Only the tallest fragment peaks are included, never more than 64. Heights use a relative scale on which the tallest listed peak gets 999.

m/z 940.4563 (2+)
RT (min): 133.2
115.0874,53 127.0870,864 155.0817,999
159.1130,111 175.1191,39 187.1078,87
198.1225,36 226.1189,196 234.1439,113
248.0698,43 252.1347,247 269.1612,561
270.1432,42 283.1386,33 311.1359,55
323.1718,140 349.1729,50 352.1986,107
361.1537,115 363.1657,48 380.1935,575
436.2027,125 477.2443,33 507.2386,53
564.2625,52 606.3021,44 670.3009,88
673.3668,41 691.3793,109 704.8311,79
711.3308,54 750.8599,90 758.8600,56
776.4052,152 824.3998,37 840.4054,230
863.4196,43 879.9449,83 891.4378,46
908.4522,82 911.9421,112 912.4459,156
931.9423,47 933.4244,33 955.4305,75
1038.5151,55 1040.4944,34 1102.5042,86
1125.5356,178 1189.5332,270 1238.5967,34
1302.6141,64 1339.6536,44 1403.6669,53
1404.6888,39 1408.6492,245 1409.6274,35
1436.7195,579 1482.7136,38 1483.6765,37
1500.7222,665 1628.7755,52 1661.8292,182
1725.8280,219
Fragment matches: [(127.0870, "a2"), (155.0817, "b2"), (175.1191, "y1"), (198.1225, "int. PQ-CO"), (226.1189, "int. PQ"), (252.1347, "b3"), (323.1718, "int. PPQ"), (352.1986, "a4"), (363.1657, "b4-NH3"), (380.1935, "b4"), (436.2027, "y3"), (477.2443, "b5"), (507.2386, "y4"), (606.3021, "y5-CH4SO"), (670.3009, "y5"), (673.3668, "b7-H2O"), (691.3793, "b7"), (750.8599, "y13++"), (776.4052, "y7-CH4SO"), (840.4054, "y7"), (863.4196, "y15++"), (879.9449, "y16-CH4SO++"), (891.4378, "y8-CH4SO"), (908.4522, "b9-NH3"), (911.9421, "y16++"), (912.4459, "y16++ isotope"), (931.9423, "parent-NH3++"), (955.4305, "y8"), (1102.5042, "y9"), (1125.5356, "y10-CH4SO"), (1189.5332, "y10"), (1302.6141, "y11"), (1403.6669, "y12"), (1436.7195, "y13-CH4SO"), (1482.7136, "y13-H2O"), (1500.7222, "y13"), (1628.7755, "y14"), (1661.8292, "y15-CH4SO"), (1725.8280, "y15")]
Peptide call: GPPQPTISFDGIYANM[Oxidation]R (99%)
PTMs: oxidation on M16
Monoisotopic mass: 1878.8934 Da
Precursor error: +2.5 ppm
Matched intensity: 78%
Bonds covered: 14 of 16
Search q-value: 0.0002
Protein match: Ataxin 2 (ATXN2, A0A8V1A9A2)
Species: Gallus gallus
Precursor neutral mass: 1878.898 Da
Order not fixed by the main ion series: G11-I12, N15-M16

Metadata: Sample details: organism: Gallus gallus; fraction: high-pH fraction 7. The proteins underwent trypsin digestion. How were the spectra acquired? On Q Exactive, using HCD.